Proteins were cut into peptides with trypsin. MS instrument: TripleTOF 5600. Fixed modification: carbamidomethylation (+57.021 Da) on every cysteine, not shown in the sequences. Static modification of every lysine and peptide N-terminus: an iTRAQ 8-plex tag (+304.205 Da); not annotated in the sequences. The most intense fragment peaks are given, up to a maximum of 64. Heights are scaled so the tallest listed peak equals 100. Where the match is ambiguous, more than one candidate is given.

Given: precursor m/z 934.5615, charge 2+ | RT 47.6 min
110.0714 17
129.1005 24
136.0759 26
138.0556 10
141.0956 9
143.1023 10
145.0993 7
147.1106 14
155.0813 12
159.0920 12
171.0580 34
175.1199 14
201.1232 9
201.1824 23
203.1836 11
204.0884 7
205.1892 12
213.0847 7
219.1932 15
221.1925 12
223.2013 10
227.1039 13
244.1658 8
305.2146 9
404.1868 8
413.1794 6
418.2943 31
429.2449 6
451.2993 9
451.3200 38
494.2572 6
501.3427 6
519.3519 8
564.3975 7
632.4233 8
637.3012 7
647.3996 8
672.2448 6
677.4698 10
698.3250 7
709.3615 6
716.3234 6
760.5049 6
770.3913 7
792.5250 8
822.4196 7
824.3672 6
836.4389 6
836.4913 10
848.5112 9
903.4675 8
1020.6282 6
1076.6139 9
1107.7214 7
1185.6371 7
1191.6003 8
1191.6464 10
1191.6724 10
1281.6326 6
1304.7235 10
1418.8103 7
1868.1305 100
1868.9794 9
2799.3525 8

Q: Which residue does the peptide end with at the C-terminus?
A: The residue is lysine (K).

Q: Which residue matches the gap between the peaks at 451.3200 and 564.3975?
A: It works out to 113.0775, which fits leucine or isoleucine (L/I) (residue mass 113.0841).

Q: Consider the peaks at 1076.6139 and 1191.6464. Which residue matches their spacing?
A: A residue mass of 115.0269, that of aspartate (D), matches the observed gap of 115.0325.

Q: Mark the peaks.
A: y(1) = 451.32, y(2) = 564.40, y(4) = 792.53, y(6) = 1020.63, b(1) = 418.29, b(2) = 519.35, b(3) = 632.42, b(5) = 848.51, b(7) = 1076.61, b(8) = 1191.65, b(9) = 1304.72, b(2)-H2O = 501.34, p = 1868.13, whole tag = 305.21

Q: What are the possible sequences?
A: LTLSELDDIIK
Estimated confidence: 99%

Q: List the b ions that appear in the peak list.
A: b1, b2, b3, b5, b7, b8 and b9.

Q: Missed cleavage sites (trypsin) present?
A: No missed cleavages.

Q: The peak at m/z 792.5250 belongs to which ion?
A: m/z 792.5250 is assigned as y(4), that is, the last 4 residues (DIIK), charge 1+.

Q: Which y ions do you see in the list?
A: y1, y2, y4 and y6.